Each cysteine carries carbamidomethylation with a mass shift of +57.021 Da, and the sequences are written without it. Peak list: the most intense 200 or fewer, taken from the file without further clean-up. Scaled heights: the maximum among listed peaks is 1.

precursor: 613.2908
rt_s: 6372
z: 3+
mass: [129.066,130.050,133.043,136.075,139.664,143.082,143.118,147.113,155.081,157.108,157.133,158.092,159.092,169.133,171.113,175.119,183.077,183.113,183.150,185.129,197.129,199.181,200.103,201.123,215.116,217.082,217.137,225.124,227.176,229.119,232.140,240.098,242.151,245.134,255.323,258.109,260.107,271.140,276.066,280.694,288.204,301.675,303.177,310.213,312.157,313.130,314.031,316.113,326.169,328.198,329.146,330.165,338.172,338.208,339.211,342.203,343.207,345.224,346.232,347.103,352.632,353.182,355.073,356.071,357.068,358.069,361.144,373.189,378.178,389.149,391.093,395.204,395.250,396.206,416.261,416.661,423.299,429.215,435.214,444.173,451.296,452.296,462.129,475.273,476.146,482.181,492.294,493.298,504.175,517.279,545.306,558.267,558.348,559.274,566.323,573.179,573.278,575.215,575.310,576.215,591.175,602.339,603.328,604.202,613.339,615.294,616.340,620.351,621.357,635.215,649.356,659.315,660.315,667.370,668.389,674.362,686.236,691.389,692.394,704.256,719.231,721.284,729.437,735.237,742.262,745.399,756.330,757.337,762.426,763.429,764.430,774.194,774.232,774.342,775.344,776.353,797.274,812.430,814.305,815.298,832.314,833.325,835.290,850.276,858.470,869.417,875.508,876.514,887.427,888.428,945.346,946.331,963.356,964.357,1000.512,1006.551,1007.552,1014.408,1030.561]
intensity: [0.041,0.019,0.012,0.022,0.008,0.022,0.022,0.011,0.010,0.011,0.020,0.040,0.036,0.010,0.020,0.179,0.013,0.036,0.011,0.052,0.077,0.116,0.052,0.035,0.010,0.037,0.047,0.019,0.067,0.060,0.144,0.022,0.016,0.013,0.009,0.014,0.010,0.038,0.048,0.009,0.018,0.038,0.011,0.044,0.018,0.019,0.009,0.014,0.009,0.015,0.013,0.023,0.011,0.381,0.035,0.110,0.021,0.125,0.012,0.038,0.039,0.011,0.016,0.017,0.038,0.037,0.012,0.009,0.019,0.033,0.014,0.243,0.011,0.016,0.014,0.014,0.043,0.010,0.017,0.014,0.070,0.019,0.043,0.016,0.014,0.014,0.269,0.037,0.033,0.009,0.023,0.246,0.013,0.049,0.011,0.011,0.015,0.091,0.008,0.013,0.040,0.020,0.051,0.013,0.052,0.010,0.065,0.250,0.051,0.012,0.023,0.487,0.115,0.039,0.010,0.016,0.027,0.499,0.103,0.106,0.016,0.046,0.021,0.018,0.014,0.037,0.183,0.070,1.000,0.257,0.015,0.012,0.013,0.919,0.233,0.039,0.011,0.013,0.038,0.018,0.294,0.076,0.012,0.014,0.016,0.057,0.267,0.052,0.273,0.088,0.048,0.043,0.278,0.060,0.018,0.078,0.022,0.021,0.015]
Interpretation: LDCDAEQMIAAQFGLR
How sure: 0.99
PTMs: only the fixed ones
Calculated mass: 1836.8499 Da
From protein: Chaperedoxin (cnoX, P77395)
Taxon: Escherichia coli
Stretches of unproven order: L1-D2
Assigned peaks:
  133.043 immonium C(cam)
  143.082 int AA
  143.118 int GL-CO
  157.108 y1-H2O
  157.133 int IA-CO
  158.092 y1-NH3
  171.113 int GL
  175.119 y1
  185.129 int IA
  200.103 int AQ
  201.123 a2
  217.137 int MI-CO
  229.119 b2
  240.098 int EQ-H2O
  245.134 int MI
  258.109 int EQ
  260.107 int QM
  271.140 int AAQ
  276.066 int DC
  288.204 y2
  316.113 int DAE
  328.198 y3-NH3
  329.146 int AEQ
  345.224 y3
  347.103 int CDA
  373.189 int QMI
  389.149 b3
  391.093 int DCD
  444.173 int DAEQ
  462.129 int DCDA
  476.146 int CDAE
  492.294 y4
  493.298 y4 isotope
  504.175 b4
  575.215 b5
  576.215 b5 isotope
  603.328 y5-NH3
  620.351 y5
  621.357 y5 isotope
  674.362 y6-NH3
  691.389 y6
  692.394 y6 isotope
  704.256 b6
  745.399 y7-NH3
  762.426 y7
  763.429 y7 isotope
  764.430 y7 2nd isotope
  814.305 b7-H2O
  832.314 b7
  833.325 b7 isotope
  875.508 y8
  876.514 y8 isotope
  945.346 b8-H2O
  946.331 b8-NH3
  963.356 b8
  964.357 b8 isotope
  1006.551 y9
  1007.552 y9 isotope

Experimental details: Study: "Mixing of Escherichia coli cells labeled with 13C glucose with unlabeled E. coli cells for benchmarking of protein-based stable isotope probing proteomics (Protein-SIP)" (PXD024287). Sample organism: Escherichia coli. Experimental condition: strain: K-12; material: cell pellet; medium: M9 minimal medium with glucose. The proteins had been digested by trypsin. The measurements used Q Exactive Plus as the mass spectrometer and HCD for fragmentation.